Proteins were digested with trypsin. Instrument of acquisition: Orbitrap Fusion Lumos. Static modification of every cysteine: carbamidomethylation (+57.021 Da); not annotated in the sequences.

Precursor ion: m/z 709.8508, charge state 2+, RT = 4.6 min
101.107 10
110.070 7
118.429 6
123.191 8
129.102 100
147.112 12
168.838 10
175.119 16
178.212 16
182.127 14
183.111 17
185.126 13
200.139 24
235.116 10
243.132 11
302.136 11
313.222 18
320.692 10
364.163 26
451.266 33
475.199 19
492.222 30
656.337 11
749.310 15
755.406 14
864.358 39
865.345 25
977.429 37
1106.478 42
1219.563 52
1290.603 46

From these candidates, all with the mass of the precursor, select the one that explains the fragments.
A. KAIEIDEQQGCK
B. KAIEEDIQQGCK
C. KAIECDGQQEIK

A, KAIEIDEQQGCK. b and y ions with a match: 11 for A, 9 for B and 7 for C.

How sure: confident
Marked peaks:
y1-H2O: 129.102
y10: 1219.563
y11: 1290.603
y9: 1106.478
y7: 864.358
y8: 977.429
y4: 492.222
y3: 364.163
b2: 200.139
y4-NH3: 475.199
b3: 313.222
b2-NH3: 183.111
y6: 749.310
b2-H2O: 182.127
AI internal: 185.126
y1: 147.112
IE internal: 243.132
a1: 101.107